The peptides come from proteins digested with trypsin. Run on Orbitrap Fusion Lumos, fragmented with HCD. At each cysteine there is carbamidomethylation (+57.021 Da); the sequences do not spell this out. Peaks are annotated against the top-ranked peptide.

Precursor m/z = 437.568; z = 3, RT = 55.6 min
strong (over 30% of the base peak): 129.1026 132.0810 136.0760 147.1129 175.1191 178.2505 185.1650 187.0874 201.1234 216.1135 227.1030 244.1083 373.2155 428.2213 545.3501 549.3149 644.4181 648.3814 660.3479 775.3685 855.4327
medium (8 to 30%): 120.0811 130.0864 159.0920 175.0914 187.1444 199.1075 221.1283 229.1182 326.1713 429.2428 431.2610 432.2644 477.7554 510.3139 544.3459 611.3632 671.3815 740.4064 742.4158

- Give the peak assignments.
    175.1191 y1
  510.3139 y4
  611.3632 y5
  740.4064 y6
  855.4327 y7
  428.2213 y7(2+)
  477.7554 y8(2+)
  244.1083 b2
  216.1135 a2
  159.0920 W immonium

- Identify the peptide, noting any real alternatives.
  GWLVDETHVVR, 99%